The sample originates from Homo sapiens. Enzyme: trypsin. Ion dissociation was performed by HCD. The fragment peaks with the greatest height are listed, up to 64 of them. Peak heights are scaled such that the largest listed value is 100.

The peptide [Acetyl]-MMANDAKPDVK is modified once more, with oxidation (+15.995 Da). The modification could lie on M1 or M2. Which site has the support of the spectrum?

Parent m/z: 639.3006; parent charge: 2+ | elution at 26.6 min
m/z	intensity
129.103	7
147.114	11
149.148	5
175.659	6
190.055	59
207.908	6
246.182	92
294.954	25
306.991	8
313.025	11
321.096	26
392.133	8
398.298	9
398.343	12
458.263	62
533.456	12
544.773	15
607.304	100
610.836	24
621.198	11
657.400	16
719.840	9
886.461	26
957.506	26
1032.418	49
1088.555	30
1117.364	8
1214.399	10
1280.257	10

What is seen for b1 at 190.055, y10^2+ at 544.773 and y10 at 1088.555 fits M1 and does not fit M2. The modified site is M1, giving [Acetyl]-M[Oxidation]MANDAKPDVK.

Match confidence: 99%
Fragment assignments: {"y1": 147.114, "y2": 246.182, "y4": 458.263, "y6": 657.400, "y8": 886.461, "y9": 957.506, "y10": 1088.555, "y10^2+": 544.773, "b1": 190.055, "b2": 321.096, "b3": 392.133, "b5": 621.198, "b9": 1032.418, "y1-18": 129.103, "precursor-64^2+": 607.304}